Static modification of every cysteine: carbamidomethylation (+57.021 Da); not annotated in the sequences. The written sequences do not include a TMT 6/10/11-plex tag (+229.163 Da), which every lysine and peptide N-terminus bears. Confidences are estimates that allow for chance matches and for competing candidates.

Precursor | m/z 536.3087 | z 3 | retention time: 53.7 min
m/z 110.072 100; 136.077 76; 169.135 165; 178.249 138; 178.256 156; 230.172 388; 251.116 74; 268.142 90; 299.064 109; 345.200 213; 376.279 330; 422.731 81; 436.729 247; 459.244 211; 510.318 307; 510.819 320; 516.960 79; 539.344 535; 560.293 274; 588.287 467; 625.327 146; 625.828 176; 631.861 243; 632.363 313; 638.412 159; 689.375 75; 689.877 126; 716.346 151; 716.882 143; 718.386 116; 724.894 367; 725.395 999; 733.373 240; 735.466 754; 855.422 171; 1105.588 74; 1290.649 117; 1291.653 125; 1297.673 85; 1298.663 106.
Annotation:
y(1) +K	376.279
y(2) +Y	539.344
y(3) +V	638.412
y(4) +P	735.466
y(6)²⁺ +QR	510.318
y(8)²⁺ +NE	631.861
b(1) +D	345.200
b(2) +N	459.244
b(3) +E	588.287
b(4) +Q	716.346
b(5)²⁺ +R	436.729
b(5)-NH3	855.422
a(3)	560.293
imm. Y	136.077
tag ion	230.172
y(6)²⁺ M+1	510.819
y(8)²⁺ M+1	632.363
Rank 1: DNEQRPVYK [0.99]
Modifications: only the fixed ones
Formula: C65[13C]8H117N17[15N]2O21
Calculated monoisotopic mass: 1605.8881 Da
Precursor mass error: +10.1 ppm
Explained intensity: 57%
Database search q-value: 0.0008
Observed mass: 1605.904 Da

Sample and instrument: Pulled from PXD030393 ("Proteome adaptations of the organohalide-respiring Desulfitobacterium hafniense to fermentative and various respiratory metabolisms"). Species: Desulfitobacterium hafniense DCB-2. Sample details: strain: DCB-2; material: cells; extract: OFF-Gel peptide fraction; fraction: 04. Protein digestion was performed with trypsin. MS instrument: Orbitrap Fusion Lumos | fragmentation: HCD.